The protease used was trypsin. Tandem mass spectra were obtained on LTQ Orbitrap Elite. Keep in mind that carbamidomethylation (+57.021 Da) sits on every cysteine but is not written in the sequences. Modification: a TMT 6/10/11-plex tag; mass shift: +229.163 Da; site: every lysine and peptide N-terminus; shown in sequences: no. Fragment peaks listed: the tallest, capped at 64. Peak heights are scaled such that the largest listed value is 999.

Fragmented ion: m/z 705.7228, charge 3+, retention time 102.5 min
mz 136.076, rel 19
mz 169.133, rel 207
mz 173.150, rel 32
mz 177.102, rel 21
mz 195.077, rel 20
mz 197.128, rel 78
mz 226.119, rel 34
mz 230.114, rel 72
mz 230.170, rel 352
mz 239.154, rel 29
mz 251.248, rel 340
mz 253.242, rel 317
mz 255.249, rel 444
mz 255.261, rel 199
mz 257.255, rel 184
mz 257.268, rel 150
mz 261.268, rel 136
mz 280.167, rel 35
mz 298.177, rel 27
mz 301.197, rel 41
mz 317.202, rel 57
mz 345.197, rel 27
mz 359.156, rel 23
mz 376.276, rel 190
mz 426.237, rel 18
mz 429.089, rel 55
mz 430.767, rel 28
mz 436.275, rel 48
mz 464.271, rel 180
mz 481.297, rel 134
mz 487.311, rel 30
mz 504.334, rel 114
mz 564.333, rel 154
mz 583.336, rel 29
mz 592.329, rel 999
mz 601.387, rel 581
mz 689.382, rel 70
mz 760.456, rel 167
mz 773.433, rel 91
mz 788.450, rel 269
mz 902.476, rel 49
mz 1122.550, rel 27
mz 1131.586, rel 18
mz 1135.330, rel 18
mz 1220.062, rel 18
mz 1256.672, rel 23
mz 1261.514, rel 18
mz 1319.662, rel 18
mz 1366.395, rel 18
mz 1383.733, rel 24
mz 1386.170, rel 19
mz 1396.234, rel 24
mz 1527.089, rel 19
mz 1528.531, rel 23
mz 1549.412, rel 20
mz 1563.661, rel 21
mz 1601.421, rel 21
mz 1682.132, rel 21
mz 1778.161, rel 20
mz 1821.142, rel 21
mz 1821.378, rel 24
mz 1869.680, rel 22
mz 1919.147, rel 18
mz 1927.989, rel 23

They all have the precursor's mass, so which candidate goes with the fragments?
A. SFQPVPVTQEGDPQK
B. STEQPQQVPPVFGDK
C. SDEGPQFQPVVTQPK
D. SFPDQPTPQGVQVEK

Final answer: A, SFQPVPVTQEGDPQK. b and y ions matched: 12 for A, 2 for B, 4 for C and 4 for D.

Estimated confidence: high, 99%
Peak annotations: 169.133 [internal PV-CO]; 197.128 [internal PV]; 226.119 [internal QP]; 230.114 [internal TQ]; 230.170 [intact tag]; 280.167 [internal PVT-H2O]; 298.177 [internal PVT]; 301.197 [y3++]; 317.202 [b1]; 359.156 [internal TQE]; 376.276 [y1]; 426.237 [internal PVTQ]; 436.275 [a2]; 464.271 [b2]; 487.311 [y2-NH3]; 504.334 [y2]; 564.333 [a3]; 592.329 [b3]; 601.387 [y3]; 689.382 [b4]; 760.456 [a5]; 773.433 [y5]; 788.450 [b5]; 902.476 [y6]; 1131.586 [y8]